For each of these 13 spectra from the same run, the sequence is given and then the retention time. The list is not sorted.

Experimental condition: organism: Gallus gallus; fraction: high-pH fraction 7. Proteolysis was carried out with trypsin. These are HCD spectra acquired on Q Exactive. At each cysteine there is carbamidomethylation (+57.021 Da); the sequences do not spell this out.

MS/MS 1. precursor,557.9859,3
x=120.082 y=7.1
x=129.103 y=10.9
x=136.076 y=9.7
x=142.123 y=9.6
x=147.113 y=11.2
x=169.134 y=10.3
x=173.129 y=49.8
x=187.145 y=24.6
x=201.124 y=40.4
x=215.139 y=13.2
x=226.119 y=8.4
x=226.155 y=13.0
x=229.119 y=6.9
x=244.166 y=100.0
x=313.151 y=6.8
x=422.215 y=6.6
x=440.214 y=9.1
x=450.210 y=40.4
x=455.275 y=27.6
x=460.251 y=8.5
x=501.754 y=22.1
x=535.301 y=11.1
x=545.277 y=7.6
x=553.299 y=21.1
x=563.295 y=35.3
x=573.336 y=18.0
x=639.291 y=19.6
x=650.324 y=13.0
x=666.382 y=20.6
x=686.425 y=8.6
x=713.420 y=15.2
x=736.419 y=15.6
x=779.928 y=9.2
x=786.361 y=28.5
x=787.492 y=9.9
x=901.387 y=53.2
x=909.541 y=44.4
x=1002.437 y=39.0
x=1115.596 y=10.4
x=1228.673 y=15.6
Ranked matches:
* ISPQSHIPVNELIPK [99%]
Annotated peaks: 244.166 is y2, 173.129 is a2, 909.541 is y8, 201.124 is b2, 450.210 is internal-PQSH, 563.295 is internal-PQSHI, 455.275 is y8++, 553.299 is internal-PVNEL, 666.382 is internal-PVNELI, 736.419 is y13++, 713.420 is y6, 650.324 is b6, 226.155 is y2-H2O, 147.113 is y1, 129.103 is y1-H2O, 779.928 is y14++, 440.214 is internal-PVNE, 226.119 is internal-PQ, 313.151 is internal-SPQ
Eluted at 122.0 min

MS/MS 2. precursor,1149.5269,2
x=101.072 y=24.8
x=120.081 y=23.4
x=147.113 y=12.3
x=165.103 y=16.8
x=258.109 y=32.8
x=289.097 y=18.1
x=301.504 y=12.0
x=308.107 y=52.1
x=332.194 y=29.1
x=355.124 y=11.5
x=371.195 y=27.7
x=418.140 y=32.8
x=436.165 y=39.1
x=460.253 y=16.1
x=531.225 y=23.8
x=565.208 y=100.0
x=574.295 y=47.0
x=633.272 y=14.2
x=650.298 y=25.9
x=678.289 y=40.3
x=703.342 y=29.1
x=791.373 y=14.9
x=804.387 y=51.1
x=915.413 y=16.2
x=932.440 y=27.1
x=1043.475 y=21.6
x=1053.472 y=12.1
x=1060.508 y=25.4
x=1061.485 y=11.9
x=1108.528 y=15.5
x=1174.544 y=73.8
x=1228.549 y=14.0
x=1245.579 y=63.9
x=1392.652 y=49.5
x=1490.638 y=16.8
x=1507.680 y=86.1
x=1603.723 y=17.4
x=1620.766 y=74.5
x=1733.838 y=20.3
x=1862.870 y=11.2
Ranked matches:
* FCQEILDFANQQTENQGQK [99%]
Annotated peaks: 565.208 is b4, 1507.680 is y13, 1620.766 is y14, 1174.544 is y10, 1245.579 is y11, 308.107 is b2, 804.387 is y7, 1392.652 is y12, 574.295 is y5, 678.289 is b5, 436.165 is b3, 258.109 is internal-QE, 418.140 is internal-CQE, 332.194 is y3, 703.342 is y6, 371.195 is internal-QEI, 932.440 is y8, 650.298 is a5, 1060.508 is y9, 101.072 is immonium Q, 531.225 is internal-CQEI, 120.081 is immonium F, 1043.475 is y9-NH3, 1733.838 is y15, 289.097 is internal-CQ, 1603.723 is y14-NH3, 1490.638 is y13-NH3, 915.413 is y8-NH3, 460.253 is y4, 791.373 is b6, 1228.549 is y11-NH3, 147.113 is y1, 1053.472 is b8, 1862.870 is y16
Eluted at 131.0 min

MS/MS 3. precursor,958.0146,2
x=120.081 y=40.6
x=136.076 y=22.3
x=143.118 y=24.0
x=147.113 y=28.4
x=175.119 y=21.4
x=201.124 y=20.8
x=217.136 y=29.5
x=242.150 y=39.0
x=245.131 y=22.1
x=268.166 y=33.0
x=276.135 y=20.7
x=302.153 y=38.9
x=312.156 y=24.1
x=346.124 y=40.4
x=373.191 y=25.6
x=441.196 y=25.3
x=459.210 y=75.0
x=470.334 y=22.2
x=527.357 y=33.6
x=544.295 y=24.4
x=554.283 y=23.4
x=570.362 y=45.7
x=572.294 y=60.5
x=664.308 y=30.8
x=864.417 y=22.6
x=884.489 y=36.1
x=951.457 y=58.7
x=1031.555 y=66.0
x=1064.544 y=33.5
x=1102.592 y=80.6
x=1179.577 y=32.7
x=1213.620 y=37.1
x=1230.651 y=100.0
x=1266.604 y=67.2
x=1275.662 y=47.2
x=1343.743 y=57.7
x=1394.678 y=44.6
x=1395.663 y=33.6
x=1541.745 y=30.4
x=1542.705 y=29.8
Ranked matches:
* LSEELIQAFNNEGPIIK [99%]
Annotated peaks: 1230.651 is y11, 1102.592 is y10, 459.210 is b4, 572.294 is b5, 1343.743 is y12, 120.081 is immonium F, 346.124 is internal-SEE, 242.150 is internal-IQ, 1213.620 is y11-NH3, 527.357 is y5, 268.166 is internal-GPI, 147.113 is y1, 441.196 is b4-H2O, 544.295 is a5, 312.156 is b3-H2O, 554.283 is b5-H2O, 470.334 is y4, 201.124 is b2
Eluted at 168.8 min

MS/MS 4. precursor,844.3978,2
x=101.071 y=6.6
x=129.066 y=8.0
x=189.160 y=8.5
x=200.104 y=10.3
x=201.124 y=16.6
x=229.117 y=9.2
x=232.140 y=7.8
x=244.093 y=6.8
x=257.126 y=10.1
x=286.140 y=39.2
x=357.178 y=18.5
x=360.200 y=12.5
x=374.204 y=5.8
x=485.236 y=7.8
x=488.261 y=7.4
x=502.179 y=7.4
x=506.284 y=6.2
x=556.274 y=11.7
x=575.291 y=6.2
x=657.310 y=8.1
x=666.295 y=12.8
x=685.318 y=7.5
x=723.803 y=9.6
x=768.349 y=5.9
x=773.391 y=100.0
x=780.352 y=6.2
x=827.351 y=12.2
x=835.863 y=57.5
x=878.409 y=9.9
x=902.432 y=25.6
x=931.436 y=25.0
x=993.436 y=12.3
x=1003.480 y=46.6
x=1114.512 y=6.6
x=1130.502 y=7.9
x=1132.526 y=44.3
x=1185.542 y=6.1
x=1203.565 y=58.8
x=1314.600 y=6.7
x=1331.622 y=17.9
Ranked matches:
* DLGAQAETEPTSQGAGR [99%]
Annotated peaks: 773.391 is y8, 1203.565 is y12, 1003.480 is y10, 1132.526 is y11, 286.140 is b3, 902.432 is y9, 357.178 is b4, 1331.622 is y13, 201.124 is a2, 360.200 is y4, 556.274 is b6, 200.104 is internal-AQ, 257.126 is internal-GAQ, 229.117 is b2, 657.310 is y13-H2O++, 129.066 is internal-GA, 232.140 is y2, 485.236 is b5, 685.318 is b7, 488.261 is y5, 1314.600 is y13-NH3, 101.071 is immonium Q, 1114.512 is y11-H2O, 575.291 is y6, 1185.542 is y12-H2O, 768.349 is b8-H2O
Eluted at 52.4 min

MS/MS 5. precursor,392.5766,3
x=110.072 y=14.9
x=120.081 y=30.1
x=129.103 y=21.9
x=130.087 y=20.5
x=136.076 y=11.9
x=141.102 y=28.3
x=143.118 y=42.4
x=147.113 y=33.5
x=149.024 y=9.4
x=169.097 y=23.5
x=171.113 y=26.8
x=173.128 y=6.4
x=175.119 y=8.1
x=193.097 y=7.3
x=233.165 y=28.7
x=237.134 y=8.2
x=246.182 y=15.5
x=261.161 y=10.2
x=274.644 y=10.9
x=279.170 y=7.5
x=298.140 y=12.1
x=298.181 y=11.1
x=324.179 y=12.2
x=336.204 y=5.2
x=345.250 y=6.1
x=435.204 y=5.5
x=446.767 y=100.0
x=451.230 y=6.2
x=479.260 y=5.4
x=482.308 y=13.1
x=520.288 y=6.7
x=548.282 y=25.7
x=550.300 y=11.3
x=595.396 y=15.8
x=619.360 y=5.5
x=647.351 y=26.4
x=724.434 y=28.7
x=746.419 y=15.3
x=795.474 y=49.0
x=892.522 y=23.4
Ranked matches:
* LGLPAELHVVK [99%]
Annotated peaks: 446.767 is y8++, 795.474 is y7, 143.118 is a2, 147.113 is y1, 724.434 is y6, 141.102 is internal-PA-CO, 171.113 is b2, 647.351 is internal-PAELHV, 548.282 is internal-PAELH, 169.097 is internal-PA, 892.522 is y8, 129.103 is y1-H2O, 130.087 is y1-NH3, 595.396 is y5, 246.182 is y2, 110.072 is immonium H, 482.308 is y4, 298.140 is internal-PAE, 298.181 is y8+++, 237.134 is internal-HV, 173.128 is y3++, 451.230 is internal-AELH, 345.250 is y3, 479.260 is internal-ELHV, 336.204 is internal-HVV
Eluted at 115.8 min

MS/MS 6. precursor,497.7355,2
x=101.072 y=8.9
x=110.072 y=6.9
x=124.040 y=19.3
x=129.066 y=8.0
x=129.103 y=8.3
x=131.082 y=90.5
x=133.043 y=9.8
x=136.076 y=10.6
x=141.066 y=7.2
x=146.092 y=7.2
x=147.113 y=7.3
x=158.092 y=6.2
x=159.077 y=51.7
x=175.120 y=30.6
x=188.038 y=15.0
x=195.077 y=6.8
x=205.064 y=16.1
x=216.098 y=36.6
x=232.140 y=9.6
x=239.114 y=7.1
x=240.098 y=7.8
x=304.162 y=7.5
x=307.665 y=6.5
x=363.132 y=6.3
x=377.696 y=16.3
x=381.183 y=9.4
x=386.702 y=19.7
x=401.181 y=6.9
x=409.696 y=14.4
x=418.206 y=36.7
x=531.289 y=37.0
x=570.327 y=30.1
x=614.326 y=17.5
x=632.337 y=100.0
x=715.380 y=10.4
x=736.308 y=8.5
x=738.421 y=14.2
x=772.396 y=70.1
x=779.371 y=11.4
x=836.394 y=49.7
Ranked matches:
* SAGM[Oxidation]TLNER [99%]
Annotated peaks: 632.337 is y5, 131.082 is a2, 772.396 is y7-CH4SO, 159.077 is b2, 836.394 is y7, 531.289 is y4, 418.206 is y3, 216.098 is b3, 175.120 is y1, 614.326 is y5-H2O, 205.064 is internal-GM[Oxidation], 409.696 is y7-H2O++, 779.371 is y6, 381.183 is y6-H2O++, 101.072 is internal-AG-CO, 129.066 is internal-AG, 304.162 is y2, 141.066 is b2-H2O, 401.181 is y3-NH3, 307.665 is y5-H2O++, 363.132 is b4, 158.092 is y1-NH3
Eluted at 26.0 min

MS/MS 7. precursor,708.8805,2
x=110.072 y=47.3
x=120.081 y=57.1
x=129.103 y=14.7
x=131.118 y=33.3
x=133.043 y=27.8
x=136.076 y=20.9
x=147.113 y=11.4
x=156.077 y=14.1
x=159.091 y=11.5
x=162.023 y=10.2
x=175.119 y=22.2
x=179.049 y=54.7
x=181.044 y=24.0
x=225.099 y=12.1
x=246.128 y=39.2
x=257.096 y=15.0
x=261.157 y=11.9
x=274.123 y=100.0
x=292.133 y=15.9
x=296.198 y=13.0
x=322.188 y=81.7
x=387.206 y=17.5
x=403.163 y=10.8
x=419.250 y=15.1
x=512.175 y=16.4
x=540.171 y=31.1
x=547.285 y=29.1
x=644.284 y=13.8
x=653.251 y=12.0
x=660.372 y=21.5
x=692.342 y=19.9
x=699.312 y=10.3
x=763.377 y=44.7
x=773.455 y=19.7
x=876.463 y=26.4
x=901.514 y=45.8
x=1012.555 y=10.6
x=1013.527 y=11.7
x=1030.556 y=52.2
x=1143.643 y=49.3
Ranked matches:
* ICIEGALLSQANK [99%]
Annotated peaks: 274.123 is b2, 1030.556 is y10, 1143.643 is y11, 901.514 is y9, 246.128 is a2, 547.285 is y5, 133.043 is immonium C(cam), 660.372 is y6, 773.455 is y7, 387.206 is b3, 129.103 is y1-H2O, 261.157 is y2, 1013.527 is y10-NH3, 147.113 is y1, 403.163 is internal-CIE
Eluted at 123.4 min

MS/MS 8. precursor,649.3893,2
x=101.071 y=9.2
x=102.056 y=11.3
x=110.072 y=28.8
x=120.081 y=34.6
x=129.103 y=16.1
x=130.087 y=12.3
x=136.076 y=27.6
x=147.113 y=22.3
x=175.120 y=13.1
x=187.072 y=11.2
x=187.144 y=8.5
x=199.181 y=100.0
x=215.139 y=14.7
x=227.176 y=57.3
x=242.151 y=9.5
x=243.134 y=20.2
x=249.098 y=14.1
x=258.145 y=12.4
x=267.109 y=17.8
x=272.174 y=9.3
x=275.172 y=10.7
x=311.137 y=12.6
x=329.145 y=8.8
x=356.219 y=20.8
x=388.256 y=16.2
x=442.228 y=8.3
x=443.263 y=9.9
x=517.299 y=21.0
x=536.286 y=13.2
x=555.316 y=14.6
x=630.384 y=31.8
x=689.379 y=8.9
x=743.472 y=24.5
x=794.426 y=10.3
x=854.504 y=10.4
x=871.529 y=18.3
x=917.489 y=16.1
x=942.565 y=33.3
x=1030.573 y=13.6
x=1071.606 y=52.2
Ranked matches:
* LLEAQILELQK [99%]
Annotated peaks: 199.181 is a2, 227.176 is b2, 1071.606 is y9, 942.565 is y8, 630.384 is y5, 743.472 is y6, 147.113 is y1, 517.299 is y4, 356.219 is b3, 243.134 is internal-LE, 871.529 is y7, 388.256 is y3, 129.103 is y1-H2O, 215.139 is internal-LE-CO, 555.316 is b5, 311.137 is internal-EAQ-H2O, 258.145 is y2-NH3, 130.087 is y1-NH3, 102.056 is immonium E, 275.172 is y2, 854.504 is y7-NH3, 242.151 is internal-QI, 101.071 is immonium Q, 329.145 is internal-EAQ, 442.228 is internal-LEAQ
Eluted at 139.3 min

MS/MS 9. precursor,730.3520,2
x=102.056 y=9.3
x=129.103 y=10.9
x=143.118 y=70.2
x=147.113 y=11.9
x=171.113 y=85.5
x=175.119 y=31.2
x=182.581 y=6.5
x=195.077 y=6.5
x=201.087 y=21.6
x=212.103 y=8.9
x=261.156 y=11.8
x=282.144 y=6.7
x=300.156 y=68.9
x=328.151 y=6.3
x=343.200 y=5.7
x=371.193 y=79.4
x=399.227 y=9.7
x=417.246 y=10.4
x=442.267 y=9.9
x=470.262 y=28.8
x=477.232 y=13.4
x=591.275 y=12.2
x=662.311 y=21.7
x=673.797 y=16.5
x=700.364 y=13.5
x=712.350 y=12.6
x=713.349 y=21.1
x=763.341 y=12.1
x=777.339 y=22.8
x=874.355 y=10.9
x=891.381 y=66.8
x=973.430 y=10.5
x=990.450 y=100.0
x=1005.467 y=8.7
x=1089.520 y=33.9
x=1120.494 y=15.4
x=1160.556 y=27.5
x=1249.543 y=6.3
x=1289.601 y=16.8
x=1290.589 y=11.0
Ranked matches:
* AVEAVVNDANSENK [99%]
Annotated peaks: 990.450 is y9, 171.113 is b2, 371.193 is b4, 143.118 is a2, 300.156 is b3, 891.381 is y8, 1089.520 is y10, 470.262 is b5, 1160.556 is y11, 777.339 is y7, 662.311 is y6, 201.087 is internal-EA, 1289.601 is y12, 477.232 is y4, 591.275 is y5, 147.113 is y1, 261.156 is y2, 129.103 is y1-H2O, 874.355 is y8-NH3, 973.430 is y9-NH3, 442.267 is a5, 399.227 is internal-VEAV, 102.056 is immonium E, 282.144 is b3-H2O, 343.200 is a4
Eluted at 50.8 min

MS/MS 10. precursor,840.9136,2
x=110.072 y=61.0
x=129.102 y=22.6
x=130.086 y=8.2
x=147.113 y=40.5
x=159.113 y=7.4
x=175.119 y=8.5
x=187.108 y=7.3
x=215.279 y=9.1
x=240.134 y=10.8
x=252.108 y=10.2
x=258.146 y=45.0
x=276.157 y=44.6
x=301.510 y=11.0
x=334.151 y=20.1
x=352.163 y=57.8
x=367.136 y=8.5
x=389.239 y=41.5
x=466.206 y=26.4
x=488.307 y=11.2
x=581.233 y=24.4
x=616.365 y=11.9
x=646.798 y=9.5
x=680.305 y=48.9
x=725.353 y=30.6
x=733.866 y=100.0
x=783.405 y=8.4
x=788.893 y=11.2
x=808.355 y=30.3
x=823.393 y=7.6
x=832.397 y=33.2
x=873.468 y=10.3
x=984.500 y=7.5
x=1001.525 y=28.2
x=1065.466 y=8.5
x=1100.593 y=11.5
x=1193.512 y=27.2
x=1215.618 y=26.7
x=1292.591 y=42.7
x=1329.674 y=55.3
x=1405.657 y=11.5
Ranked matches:
* DVHNDVQQEQVIEK [99%]
Annotated peaks: 733.866 is y12++, 110.072 is immonium H, 352.163 is b3, 1329.674 is y11, 680.305 is b6, 258.146 is y2-H2O, 276.157 is y2, 1292.591 is b11, 389.239 is y3, 147.113 is y1, 832.397 is prec-NH3++, 725.353 is y12-NH3++, 808.355 is b7, 1001.525 is y8, 1193.512 is b10, 1215.618 is y10, 466.206 is b4, 581.233 is b5, 129.102 is y1-H2O, 334.151 is b3-H2O, 616.365 is y5, 1100.593 is y9, 1405.657 is b12, 488.307 is y4, 873.468 is y7, 252.108 is internal-HN, 646.798 is b11++, 367.136 is internal-HND, 1065.466 is b9, 783.405 is y13++, 130.086 is y1-NH3, 984.500 is y8-NH3, 187.108 is a2
Eluted at 56.6 min

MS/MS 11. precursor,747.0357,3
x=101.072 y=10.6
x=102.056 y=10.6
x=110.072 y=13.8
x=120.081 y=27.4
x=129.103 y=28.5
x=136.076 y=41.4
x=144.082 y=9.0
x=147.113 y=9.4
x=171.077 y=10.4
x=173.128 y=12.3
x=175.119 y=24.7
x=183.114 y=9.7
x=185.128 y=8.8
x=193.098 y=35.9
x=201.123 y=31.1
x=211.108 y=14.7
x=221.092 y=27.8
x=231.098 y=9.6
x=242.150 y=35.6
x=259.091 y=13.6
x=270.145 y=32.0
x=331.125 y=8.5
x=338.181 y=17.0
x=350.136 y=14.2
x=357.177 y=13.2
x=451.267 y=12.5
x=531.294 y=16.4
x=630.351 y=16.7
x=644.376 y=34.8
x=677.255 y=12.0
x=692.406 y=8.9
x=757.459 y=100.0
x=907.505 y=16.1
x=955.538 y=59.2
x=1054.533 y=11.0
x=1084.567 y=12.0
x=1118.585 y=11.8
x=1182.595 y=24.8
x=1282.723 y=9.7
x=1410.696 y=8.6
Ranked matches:
* [Acetyl]-AGVSGSLSQDLGAM[Oxidation]SQQLLYR [99%]
Annotated peaks: 136.076 is immonium Y, 242.150 is a3, 270.145 is b3, 1182.595 is y10, 175.119 is y1, 338.181 is y2, 907.505 is y7, 357.177 is b4, 451.267 is y3, 1054.533 is y8, 101.072 is immonium Q, 171.077 is b2, 692.406 is y5, 1410.696 is y12, 331.125 is internal-SQD
Eluted at 168.4 min

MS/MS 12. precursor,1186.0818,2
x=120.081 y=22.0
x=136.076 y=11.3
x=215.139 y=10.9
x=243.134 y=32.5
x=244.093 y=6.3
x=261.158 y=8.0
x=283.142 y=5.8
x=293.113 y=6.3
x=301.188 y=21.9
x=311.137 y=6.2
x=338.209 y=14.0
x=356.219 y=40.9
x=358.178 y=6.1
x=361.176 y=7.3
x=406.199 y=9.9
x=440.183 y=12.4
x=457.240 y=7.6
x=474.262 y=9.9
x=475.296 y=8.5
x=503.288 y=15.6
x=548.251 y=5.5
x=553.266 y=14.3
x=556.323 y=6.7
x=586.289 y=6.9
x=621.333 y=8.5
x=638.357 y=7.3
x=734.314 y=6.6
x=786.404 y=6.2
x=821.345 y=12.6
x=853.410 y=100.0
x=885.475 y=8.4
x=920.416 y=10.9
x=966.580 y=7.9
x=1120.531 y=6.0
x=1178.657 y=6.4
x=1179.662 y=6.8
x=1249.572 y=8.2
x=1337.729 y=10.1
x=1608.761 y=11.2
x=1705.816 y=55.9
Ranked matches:
* ELLFYPPYVETVVSGESCPGK [99%]
Annotated peaks: 853.410 is y16++, 1705.816 is y16, 356.219 is b3, 243.134 is b2, 120.081 is immonium F, 301.188 is y3, 503.288 is b4, 338.209 is b3-H2O, 821.345 is y8, 136.076 is immonium Y, 1608.761 is y15, 215.139 is a2, 920.416 is y9, 475.296 is a4, 1249.572 is y12, 261.158 is internal-LF, 586.289 is internal-PPYVE, 734.314 is y7, 311.137 is internal-FY, 358.178 is internal-YPP, 1120.531 is y11, 283.142 is internal-FY-CO, 548.251 is y5
Eluted at 174.1 min

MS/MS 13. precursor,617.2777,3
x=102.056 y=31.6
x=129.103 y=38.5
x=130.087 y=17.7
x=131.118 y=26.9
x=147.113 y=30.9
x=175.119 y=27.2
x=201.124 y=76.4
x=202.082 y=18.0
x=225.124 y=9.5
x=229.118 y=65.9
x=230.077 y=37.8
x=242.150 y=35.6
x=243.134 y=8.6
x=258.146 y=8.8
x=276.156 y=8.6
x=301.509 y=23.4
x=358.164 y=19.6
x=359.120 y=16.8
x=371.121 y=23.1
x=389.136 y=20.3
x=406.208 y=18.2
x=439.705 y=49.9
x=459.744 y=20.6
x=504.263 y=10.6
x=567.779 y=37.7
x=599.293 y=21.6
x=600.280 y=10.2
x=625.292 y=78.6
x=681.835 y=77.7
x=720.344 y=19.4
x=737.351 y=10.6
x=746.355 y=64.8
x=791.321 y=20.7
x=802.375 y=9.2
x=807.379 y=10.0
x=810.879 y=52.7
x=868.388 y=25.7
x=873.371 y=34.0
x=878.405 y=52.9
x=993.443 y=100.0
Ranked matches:
* NDEELDTDRENLGSSR [99%]
Annotated peaks: 625.292 is y11++, 681.835 is y12++, 746.355 is y13++, 810.879 is y14++, 230.077 is b2, 567.779 is y10++, 102.056 is immonium E, 175.119 is y1, 868.388 is y15++, 459.744 is y8++, 358.164 is internal-ELD, 406.208 is y4, 202.082 is a2, 359.120 is b3, 737.351 is y13-H2O++, 258.146 is internal-LGS
Eluted at 53.8 min